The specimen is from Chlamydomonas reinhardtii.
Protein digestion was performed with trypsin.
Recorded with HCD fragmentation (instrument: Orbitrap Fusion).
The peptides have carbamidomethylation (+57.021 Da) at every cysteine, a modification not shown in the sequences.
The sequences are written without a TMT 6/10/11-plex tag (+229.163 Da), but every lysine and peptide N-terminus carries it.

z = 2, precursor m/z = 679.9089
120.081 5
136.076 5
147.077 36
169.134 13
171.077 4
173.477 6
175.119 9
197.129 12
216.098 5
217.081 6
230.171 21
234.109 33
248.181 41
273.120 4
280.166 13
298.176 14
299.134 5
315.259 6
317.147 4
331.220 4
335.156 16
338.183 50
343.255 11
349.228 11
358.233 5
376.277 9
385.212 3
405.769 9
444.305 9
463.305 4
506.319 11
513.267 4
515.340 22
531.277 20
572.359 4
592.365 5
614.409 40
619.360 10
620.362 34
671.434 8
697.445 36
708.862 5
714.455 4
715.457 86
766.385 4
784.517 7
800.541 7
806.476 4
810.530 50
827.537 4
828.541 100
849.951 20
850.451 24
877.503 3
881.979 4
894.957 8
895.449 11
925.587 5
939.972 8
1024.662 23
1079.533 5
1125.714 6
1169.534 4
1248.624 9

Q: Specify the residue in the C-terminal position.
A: Q, glutamine.

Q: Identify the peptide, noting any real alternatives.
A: TIAVTLPVTSQ - very high, 99%

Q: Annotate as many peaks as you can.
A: y1 = 147.077, int. PV-CO = 169.134, int. PV = 197.129, y2-H2O = 216.098, y2-NH3 = 217.081, whole tag = 230.171, y2 = 234.109, int. PVT-H2O = 280.166, int. PVT = 298.176, y3-H2O = 317.147, b1 = 331.220, y3 = 335.156, int. PVTS = 385.212, b2 = 444.305, y5-H2O = 513.267, b3 = 515.340, y5 = 531.277, b4 = 614.409, b5-H2O = 697.445, b5 = 715.457, a6 = 800.541, b6-H2O = 810.530, b6 = 828.541, b7 = 925.587, b8 = 1024.662, b9 = 1125.714

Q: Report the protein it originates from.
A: Uncharacterized protein (CHLRE_09g392867v5, A0A2K3DCH9), residues 2742 to 2752 (shared; other genes: 1).